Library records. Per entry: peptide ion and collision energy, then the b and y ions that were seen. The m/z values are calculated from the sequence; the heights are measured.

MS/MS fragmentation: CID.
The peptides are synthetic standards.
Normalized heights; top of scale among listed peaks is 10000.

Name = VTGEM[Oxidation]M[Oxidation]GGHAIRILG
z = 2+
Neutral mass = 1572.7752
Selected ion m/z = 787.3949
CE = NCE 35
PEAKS
258.145,29 b3
302.207,40 y3
387.187,89 b4
390.248,28 y7^2
447.269,79 y9^2
458.309,1449 y4
502.202,84 b10^2
520.787,90 y10^2
534.223,60 b5
558.744,51 b11^2
571.393,881 y5
594.305,757 y11^2
636.795,2527 b12^2
642.430,1356 y6
681.258,144 b6
687.337,1742 y13^2
693.337,4255 b13^2
737.861,500 y14^2
738.280,748 b7
749.879,10000 b14^2
779.489,412 y7
836.510,272 y8
893.532,440 y9
932.360,541 b9
1003.397,397 b10
1040.567,319 y10
1116.481,961 b11
1187.602,109 y11
1272.582,128 b12
1373.666,77 y13
1474.714,8 y14

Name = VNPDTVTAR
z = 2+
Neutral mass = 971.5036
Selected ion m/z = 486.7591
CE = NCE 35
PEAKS
175.119,79 y1
214.119,2690 b2
246.156,132 y2
274.164,27 y5^2
311.171,46 b3
347.204,244 y3
380.203,4390 y7^2
426.198,62 b4
437.225,491 y8^2
446.272,326 y4
527.246,114 b5
547.320,204 y5
626.314,110 b6
662.347,155 y6
727.362,69 b7
759.400,10000 y7
798.399,64 b8
873.442,55 y8

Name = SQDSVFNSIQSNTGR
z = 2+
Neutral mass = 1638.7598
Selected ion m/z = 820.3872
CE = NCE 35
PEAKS
232.140,99 y2
331.125,787 b3
333.188,762 y3
388.206,127 y7^2
418.157,652 b4
447.231,1699 y4
517.225,1589 b5
534.263,6074 y5
562.278,231 y10^2
655.328,744 y12^2
662.322,6274 y6
664.294,2006 b6
712.842,942 y13^2
775.406,3401 y7
776.871,1399 y14^2
778.337,1479 b7
862.438,4158 y8
865.369,588 b8
976.481,5640 y9
978.453,1227 b9
1106.511,3669 b10
1123.549,10000 y10
1193.543,897 b11
1222.617,1426 y11
1307.586,375 b12
1309.650,876 y12
1408.634,576 b13
1424.676,1343 y13
1465.655,244 b14

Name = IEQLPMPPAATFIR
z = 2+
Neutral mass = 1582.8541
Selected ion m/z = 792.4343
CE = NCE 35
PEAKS
243.134,122 b2
288.203,12 y2
371.193,1469 b3
388.227,18 y7^2
435.271,101 y3
436.753,190 y8^2
484.277,1814 b4
502.273,15 y9^2
536.319,166 y4
550.800,227 y10^2
581.329,162 b5
607.342,367 y11^2
607.356,367 y5
671.371,294 y12^2
678.393,62 y6
712.370,1191 b6
735.892,520 y13^2
775.446,186 y7
809.423,56 b7
872.499,2397 y8
906.475,27 b8
977.512,102 b9
1003.539,272 y9
1048.550,177 b10
1100.592,10000 y10
1149.597,100 b11
1213.676,461 y11
1296.666,38 b12
1341.735,63 y12
1409.750,102 b13

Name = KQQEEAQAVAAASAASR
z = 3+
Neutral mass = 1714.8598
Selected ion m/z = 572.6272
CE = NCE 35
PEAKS
167.098,9 y3^2
175.119,359 y1
246.132,24 y5^2
257.161,52 b2
262.151,2106 y2
281.651,85 y6^2
317.169,79 y7^2
322.156,38 b5^2
333.188,4314 y3
352.688,405 y8^2
357.674,95 b6^2
385.219,186 b3
402.222,296 y9^2
404.225,4797 y4
421.704,226 b7^2
437.741,55 y10^2
457.222,1086 b8^2
491.257,5146 y5
506.757,5605 b9^2
514.262,310 b4
537.289,180 y12^2
542.275,7285 b10^2
562.294,4294 y6
577.794,849 b11^2
613.312,10000 b12^2
633.331,3667 y7
643.305,342 b5
656.828,8687 b13^2
666.331,44 y14^2
692.347,3533 b14^2
704.369,3403 y8
714.342,370 b6
727.865,7744 b15^2
771.381,2971 b16^2
794.390,147 y16^2
803.437,283 y9
842.400,254 b7
874.474,132 y10
913.437,712 b8
1012.506,405 b9
1073.570,10 y12
1083.543,114 b10
1154.580,7 b11

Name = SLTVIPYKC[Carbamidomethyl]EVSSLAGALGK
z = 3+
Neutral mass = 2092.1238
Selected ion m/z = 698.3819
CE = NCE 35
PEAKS
201.123,192 b2
204.134,320 y2
223.142,139 y5^2
302.171,318 b3
315.203,238 y7^2
317.218,797 y3
358.719,468 y8^2
388.255,1086 y4
401.239,1409 b4
402.235,523 y9^2
445.277,7070 y5
514.324,2417 b5
516.290,8652 y11^2
516.314,8652 y6
531.786,371 b9^2
596.306,2253 y12^2
596.308,2253 b10^2
611.376,1118 b6
629.398,2402 y7
645.842,4854 b11^2
660.353,1764 y13^2
689.358,6240 b12^2
716.430,2571 y8
732.874,1262 b13^2
774.440,1033 b7
789.416,4309 b14^2
790.411,10000 y15^2
803.462,5278 y9
824.934,9087 b15^2
846.953,2981 y16^2
853.445,2271 b16^2
888.964,1401 b17^2
896.487,2432 y17^2
902.531,1283 y10
902.535,1283 b8
947.011,4341 y18^2
974.016,2113 b19^2
1003.553,326 y19^2
1031.573,237 y11
1062.565,316 b9
1191.604,485 y12
1191.608,485 b10
1290.676,331 b11
1377.708,66 b12
1577.824,14 b14
1705.883,21 b16

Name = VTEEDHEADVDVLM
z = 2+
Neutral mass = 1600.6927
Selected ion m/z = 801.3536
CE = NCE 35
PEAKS
263.142,1351 y2
330.166,99 b3
362.211,179 y3
420.672,3 b7^2
456.191,21 b8^2
459.209,127 b4
477.238,632 y4
513.704,126 b9^2
514.740,19 y9^2
563.238,182 b10^2
572.253,85 y10^2
574.235,80 b5
576.306,150 y5
620.752,5098 b11^2
670.286,10000 b12^2
691.333,293 y6
701.296,167 y12^2
711.294,151 b6
726.828,8813 b13^2
751.819,93 y13^2
762.370,166 y7
840.337,152 b7
891.413,105 y8
911.374,712 b8
1026.401,779 b9
1028.472,97 y9
1125.469,3684 b10
1143.499,258 y10
1240.496,2507 b11
1272.541,106 y11
1339.565,8154 b12
1401.584,75 y12
1452.649,311 b13

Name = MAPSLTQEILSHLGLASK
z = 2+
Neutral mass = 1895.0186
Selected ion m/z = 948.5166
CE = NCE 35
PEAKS
300.138,164 b3
305.182,450 y3
387.170,190 b4
418.266,467 y4
463.277,140 y9^2
475.287,2057 y5
500.254,730 b5
584.340,1271 y11^2
588.372,1879 y6
601.301,617 b6
648.370,3149 y12^2
698.893,1099 y13^2
711.376,518 b13^2
725.430,2499 y7
729.360,281 b7
755.435,1321 y14^2
796.429,903 b15^2
798.951,479 y15^2
812.462,10000 y8
831.948,934 b16^2
858.403,1746 b8
882.996,4028 y17^2
925.547,5264 y9
971.487,1152 b9
1038.631,3464 y10
1084.571,1453 b10
1167.673,3623 y11
1171.603,442 b11
1295.732,3088 y12
1308.662,1093 b12
1396.779,3757 y13
1421.746,1575 b13
1478.767,1113 b14
1509.864,290 y14
1591.851,1781 b15
1596.896,251 y15
1662.888,999 b16
1693.948,623 y16
1749.920,360 b17
1764.985,97 y17

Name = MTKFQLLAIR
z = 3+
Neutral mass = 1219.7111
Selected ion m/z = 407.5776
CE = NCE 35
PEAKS
175.119,132 y1
180.124,52 y3^2
181.099,5 b3^2
233.095,352 b2
236.666,495 y4^2
254.633,11 b4^2
288.203,730 y2
293.208,220 y5^2
318.662,190 b5^2
357.237,63 y6^2
359.240,4041 y3
361.190,1011 b3
375.204,1417 b6^2
431.746,991 b7^2
467.265,147 b8^2
472.324,2705 y4
494.819,2186 y8^2
508.259,43 b4
523.807,36 b9^2
545.343,10000 y9^2
585.408,673 y5
636.317,399 b5
713.467,71 y6
749.401,777 b6
860.535,276 y7
862.486,50 b7
933.523,6 b8

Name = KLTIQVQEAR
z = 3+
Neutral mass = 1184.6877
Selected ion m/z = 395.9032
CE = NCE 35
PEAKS
121.597,1 b2^2
172.121,38 b3^2
175.119,396 y1
188.103,108 y3^2
228.663,681 b4^2
242.186,580 b2
246.156,1393 y2
252.132,2444 y4^2
301.666,4153 y5^2
342.226,4949 b6^2
343.234,1059 b3
375.199,6489 y3
406.255,2317 b7^2
422.238,826 y7^2
456.318,3635 b4
470.777,941 b8^2
472.762,632 y8^2
503.257,10000 y4
506.295,197 b9^2
529.304,339 y9^2
584.377,7837 b5
602.326,5122 y5
683.445,1838 b6
730.384,75 y6
811.504,144 b7
843.468,5 y7
940.546,4 b8
944.516,1 y8

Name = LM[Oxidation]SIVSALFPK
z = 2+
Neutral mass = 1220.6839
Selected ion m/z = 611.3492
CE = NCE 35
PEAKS
244.166,2076 y2
261.127,2384 b2
288.181,12 y5^2
348.159,924 b3
381.231,23 y7^2
391.234,2249 y3
437.773,12 y8^2
461.243,1107 b4
504.318,407 y4
554.807,1311 y10^2
560.311,602 b5
575.355,829 y5
647.343,114 b6
662.387,2920 y6
718.380,232 b7
761.456,5225 y7
831.464,734 b8
874.540,1345 y8
961.572,10000 y9
978.533,1107 b9
1075.586,72 b10
1108.607,101 y10

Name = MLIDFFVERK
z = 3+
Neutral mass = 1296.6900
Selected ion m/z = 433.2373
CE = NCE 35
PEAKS
147.113,24 y1
152.111,74 y2^2
216.632,18 y3^2
245.132,1400 b2
266.166,47 y4^2
303.214,237 y2
339.700,37 y5^2
358.216,84 b3
413.235,1075 y6^2
432.257,5 y3
470.748,533 y7^2
473.243,124 b4
527.290,10000 y8^2
531.325,182 y4
576.299,8 b9^2
583.832,8848 y9^2
620.311,85 b5
678.393,34 y5
767.380,58 b6
825.462,32 y6
866.448,6 b7
940.489,13 y7
995.491,21 b8